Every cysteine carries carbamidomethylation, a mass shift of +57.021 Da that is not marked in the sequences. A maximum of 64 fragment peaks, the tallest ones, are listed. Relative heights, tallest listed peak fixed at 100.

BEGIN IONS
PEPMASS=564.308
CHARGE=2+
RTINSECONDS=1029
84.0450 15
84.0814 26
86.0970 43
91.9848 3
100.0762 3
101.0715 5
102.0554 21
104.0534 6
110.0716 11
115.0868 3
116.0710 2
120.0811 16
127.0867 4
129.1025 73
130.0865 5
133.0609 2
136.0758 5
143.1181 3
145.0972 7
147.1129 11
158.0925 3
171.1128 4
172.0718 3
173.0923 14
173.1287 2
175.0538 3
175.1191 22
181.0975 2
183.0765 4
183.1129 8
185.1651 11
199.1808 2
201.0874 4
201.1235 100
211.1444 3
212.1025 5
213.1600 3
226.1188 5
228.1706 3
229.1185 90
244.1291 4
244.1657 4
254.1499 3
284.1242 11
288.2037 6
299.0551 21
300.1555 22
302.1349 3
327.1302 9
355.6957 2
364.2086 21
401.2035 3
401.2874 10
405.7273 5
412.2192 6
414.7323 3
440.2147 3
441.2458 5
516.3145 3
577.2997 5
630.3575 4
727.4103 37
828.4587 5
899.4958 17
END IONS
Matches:
1. VEATPNDIIR: firm
Calculated mass: 1126.5982 Da
Cleavages seen: 8 of 9
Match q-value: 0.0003
Observed mass: 1126.601 Da
Order not fixed by the main ion series: V1-E2
Peaks accounted for: imm(E-H2O) 84.0450, imm(L/I) 86.0970, imm(E) 102.0554, int. AT-CO 145.0972, y(1)-NH3 158.0925, int. AT 173.0923, y(1) 175.1191, int. EA-H2O 183.0765, int. EA 201.0874, a(2) 201.1235, int. PN 212.1025, b(2) 229.1185, int. EAT-H2O 284.1242, y(2) 288.2037, b(3) 300.1555, int. EAT 302.1349, int. PND 327.1302, y(6)-NH3^2+ 355.6957, y(6)^2+ 364.2086, b(4) 401.2035, y(3) 401.2874, y(7)-H2O^2+ 405.7273, y(7)^2+ 414.7323, int. PNDI 440.2147, y(8)-H2O^2+ 441.2458, y(4) 516.3145, y(5) 630.3575, y(6) 727.4103, y(7) 828.4587, y(8) 899.4958

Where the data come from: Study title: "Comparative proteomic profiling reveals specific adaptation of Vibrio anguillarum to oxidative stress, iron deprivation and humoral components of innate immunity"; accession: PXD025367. Source species: Vibrio anguillarum. Cleaved with trypsin. The fragmentation method was HCD, and the measurements were made on Q Exactive.